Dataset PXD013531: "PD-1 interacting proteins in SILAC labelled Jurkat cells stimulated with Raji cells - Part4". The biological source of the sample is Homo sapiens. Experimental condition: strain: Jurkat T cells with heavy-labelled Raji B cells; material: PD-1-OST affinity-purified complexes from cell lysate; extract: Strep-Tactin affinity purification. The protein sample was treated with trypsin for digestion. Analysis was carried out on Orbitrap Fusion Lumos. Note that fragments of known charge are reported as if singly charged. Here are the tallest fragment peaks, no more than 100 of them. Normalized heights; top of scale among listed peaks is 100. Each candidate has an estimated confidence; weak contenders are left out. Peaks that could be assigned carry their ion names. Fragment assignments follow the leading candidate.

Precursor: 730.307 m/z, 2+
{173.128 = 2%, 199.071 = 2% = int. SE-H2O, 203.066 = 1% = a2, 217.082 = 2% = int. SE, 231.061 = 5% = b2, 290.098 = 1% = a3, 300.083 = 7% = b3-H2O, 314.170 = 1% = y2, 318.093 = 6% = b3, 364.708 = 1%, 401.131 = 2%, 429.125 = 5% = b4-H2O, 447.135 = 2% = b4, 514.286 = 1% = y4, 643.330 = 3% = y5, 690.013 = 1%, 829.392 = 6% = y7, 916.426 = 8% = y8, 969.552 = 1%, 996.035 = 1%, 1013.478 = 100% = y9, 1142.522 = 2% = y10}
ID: DDSEPSGEETVER[+10.0083]
Estimated confidence: very strong
Competing matches: -
Modifications: a heavy SILAC label on R13
Molecular formula: C50[13C]6H88N12[15N]4O29
Backbone bonds with an ion: 8 of 12
Protein match: Inositol 1,4,5-triphosphate receptor associated 2 (IRAG2, Q12912)
Species: Homo sapiens
Order not shown by the fragments: G7-E8, T10-V11, E12-R13